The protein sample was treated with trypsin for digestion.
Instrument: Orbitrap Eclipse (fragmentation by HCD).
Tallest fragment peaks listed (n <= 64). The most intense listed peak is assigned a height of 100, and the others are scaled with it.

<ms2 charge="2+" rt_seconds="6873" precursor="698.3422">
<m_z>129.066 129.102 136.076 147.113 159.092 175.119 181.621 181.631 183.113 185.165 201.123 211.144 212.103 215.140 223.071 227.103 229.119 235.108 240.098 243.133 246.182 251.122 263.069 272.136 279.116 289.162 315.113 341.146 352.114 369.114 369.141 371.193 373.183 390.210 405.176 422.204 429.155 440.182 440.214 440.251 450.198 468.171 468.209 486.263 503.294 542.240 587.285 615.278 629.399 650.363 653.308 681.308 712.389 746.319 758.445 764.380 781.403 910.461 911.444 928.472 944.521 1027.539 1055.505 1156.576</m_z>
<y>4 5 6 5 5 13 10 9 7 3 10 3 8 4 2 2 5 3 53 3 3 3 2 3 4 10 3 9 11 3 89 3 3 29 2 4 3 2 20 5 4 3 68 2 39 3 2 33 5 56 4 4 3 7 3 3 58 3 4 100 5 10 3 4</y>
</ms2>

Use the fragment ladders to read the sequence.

The precursor ion (m/z 698.3422, charge 2+) has a neutral mass of 1394.670 Da.

y ladder, read from the C-terminal end, beginning with water plus a proton (19.018):
y1 175.119: +156.101 = R
y2 289.162: +114.043 = N
y3 390.210: +101.048 = T
y4 503.294: +113.084 = L/I
y5 650.363: +147.069 = F
y6 781.403: +131.040 = M
y7 928.472: +147.069 = F
y8 1027.539: +99.067 = V
y9 1156.576: +129.037 = E
Whole peptide (MH+) minus the last y ion: 239.10 = an open gap

b ions in order from the N-terminus, measured from a proton (1.007):
b ion 240.098: +239.091 = an open gap
b ion 369.141: +129.043 = E
b ion 468.209: +99.068 = V
b ion 615.278: +147.069 = F
b ion 746.319: +131.041 = M

That gives (239.091 Da)EVFMFLTNR; these steps do not settle the rest. Leu and Ile weigh the same, so both are written L.

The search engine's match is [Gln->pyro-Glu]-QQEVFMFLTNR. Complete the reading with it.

239.091 Da is [Gln->pyro-Glu]-QQ, whose residues add up to 239.091.
Its calculated mass is 1394.665 Da, and the precursor gives 1394.670.

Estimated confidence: 99%
Interpreted peaks:
- y1, 175.119
- y2, 289.162
- y3, 390.210
- y4, 503.294
- y5, 650.363
- y6, 781.403
- y7, 928.472
- y8, 1027.539
- y9, 1156.576
- b2, 240.098
- b3, 369.141
- b4, 468.209
- b5, 615.278
- b6, 746.319
- y2-NH3, 272.136
- y3-NH3, 373.183
- y4-NH3, 486.263
- y6-NH3, 764.380
- y7-H2O, 910.461
- y7-NH3, 911.444
- b2-NH3, 223.071
- b3-NH3, 352.114
- b4-H2O, 450.198
- a2, 212.103
- a3, 341.146
- a4, 440.214
- a5, 587.285
- internal EV-CO, 201.123
- internal LT, 215.140
- internal EV, 229.119
- internal FM-CO, 251.122
- internal FM, 279.116